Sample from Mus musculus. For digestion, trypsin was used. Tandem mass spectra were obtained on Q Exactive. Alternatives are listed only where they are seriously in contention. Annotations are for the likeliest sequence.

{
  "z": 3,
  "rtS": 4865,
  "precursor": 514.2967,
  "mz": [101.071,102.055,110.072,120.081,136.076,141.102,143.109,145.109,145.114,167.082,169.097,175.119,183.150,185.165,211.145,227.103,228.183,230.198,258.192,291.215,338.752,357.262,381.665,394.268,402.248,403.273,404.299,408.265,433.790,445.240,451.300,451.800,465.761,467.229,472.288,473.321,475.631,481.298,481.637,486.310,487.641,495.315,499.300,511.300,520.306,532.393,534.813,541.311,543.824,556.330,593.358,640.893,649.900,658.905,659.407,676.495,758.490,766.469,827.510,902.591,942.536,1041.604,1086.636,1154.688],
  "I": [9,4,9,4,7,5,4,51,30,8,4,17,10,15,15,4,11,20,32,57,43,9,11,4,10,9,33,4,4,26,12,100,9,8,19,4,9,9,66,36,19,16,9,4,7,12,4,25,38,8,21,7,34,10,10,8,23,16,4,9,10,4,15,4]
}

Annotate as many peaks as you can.
m/z 291.22: y1+ +K[iTRAQ4plex]
m/z 404.30: y2+ +L
m/z 676.50: y3+ +K[iTRAQ4plex]
m/z 338.75: y3++
m/z 403.27: y4++ +E
m/z 902.59: y5+ +P
m/z 451.80: y5++
m/z 258.19: b1+ +[iTRAQ4plex]-I
m/z 357.26: b2+ +V
m/z 472.29: b3+ +D
m/z 394.27: y4-H2O++
m/z 486.31: y6-H3PO4++
m/z 1086.64: y7-H3PO4+
m/z 543.82: y7-H3PO4++
m/z 593.36: y8-H3PO4++
m/z 541.31: b4-H3PO4+
m/z 520.31: b7-H3PO4++
m/z 230.20: a1+
m/z 481.64: parent-H3PO4+++
m/z 227.10: PE internal
m/z 402.25: EK[iTRAQ4plex] internal
m/z 499.30: PEK[iTRAQ4plex] internal
m/z 102.06: imm E
m/z 145.11: intact tag

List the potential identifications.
{"[iTRAQ4plex]-IVDS[Phospho]PEK[iTRAQ4plex]LK[iTRAQ4plex]": 0.99}

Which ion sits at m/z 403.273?
m/z 403.273 = y4++; the last 4 residues (EKLK), charge 2+.

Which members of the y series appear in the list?
y1, y2, y3, y4 and y5.

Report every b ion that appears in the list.
b1, b2 and b3.

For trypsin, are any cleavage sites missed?
Cleavage was missed after K7, for a total of 1.